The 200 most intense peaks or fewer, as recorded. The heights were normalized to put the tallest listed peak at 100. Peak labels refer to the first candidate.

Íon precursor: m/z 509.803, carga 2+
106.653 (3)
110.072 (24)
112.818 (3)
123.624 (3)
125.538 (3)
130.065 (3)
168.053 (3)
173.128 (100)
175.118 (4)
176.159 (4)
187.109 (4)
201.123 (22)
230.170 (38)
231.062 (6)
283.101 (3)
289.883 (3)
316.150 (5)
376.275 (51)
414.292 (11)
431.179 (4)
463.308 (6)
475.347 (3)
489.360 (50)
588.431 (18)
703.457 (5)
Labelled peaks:
| m/z | ion |
|---|---|
| 376.275 | y1 +K(tmt) |
| 489.360 | y2 +I |
| 588.431 | y3 +V |
| 703.457 | y4 +D |
| 201.123 | b2 +SL |
| 316.150 | b3 +D |
| 431.179 | b4 +D |
| 173.128 | a2 |
| 231.062 | DD internal |
| 230.170 | whole tag |
Matches:
1. SLDDVIK(tmt) - 98%
Modifications: a TMT 6/10/11-plex tag on K7
Calculated mass: 1017.5909 Da
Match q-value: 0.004
Precursor neutral mass: 1017.591 Da
Residues whose order the peaks leave open: S1-L2

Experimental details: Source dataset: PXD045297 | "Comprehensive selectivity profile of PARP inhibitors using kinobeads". Species: Homo sapiens. Sample details: material: lysate mix of HEK293, K-562, HepG2 cells and placenta; method: kinobeads pull-down, TMT labelled. Digested with trypsin.